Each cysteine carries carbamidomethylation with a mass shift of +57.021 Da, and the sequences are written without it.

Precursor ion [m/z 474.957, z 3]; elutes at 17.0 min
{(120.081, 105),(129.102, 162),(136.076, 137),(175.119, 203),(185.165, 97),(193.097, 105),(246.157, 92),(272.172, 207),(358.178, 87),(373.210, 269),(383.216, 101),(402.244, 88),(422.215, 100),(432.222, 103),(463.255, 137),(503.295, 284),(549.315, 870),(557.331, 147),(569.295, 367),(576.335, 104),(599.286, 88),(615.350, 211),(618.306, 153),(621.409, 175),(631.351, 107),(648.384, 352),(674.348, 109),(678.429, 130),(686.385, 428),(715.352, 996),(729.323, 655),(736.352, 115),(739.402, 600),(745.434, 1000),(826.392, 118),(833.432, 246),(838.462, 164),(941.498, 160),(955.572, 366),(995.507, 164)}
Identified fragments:
y1+ +R 175.119
y3+ +QV 402.244
y4+ +F 549.315
y5+ +V 648.384
y6+ +P 745.434
y8+ +PL 955.572
b7+ 678.429
y5-NH3+ 631.351
internal-PGKKPL 621.409
imm(F) 120.081
Best candidate: GPGKKPLPVFQVR [99%]
Elemental formula: C67H111N19O15
Calculated mass: 1421.8507 Da
Explained intensity: 34%
Bonds covered: 6 of 12
Source protein: Uncharacterized protein (CHLRE_02g093650v5, A8I9I9)
Location: 122-134
Measured neutral mass: 1421.849 Da
Order not shown by the fragments: G1-K5, P6-L7, Q11-V12

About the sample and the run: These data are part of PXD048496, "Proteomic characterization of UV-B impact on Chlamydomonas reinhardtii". Source species: Chlamydomonas reinhardtii. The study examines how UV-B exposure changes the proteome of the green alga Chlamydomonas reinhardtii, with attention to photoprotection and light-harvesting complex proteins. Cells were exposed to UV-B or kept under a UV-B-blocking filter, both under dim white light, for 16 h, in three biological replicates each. Digested with trypsin. Acquisition was done on Q Exactive HF.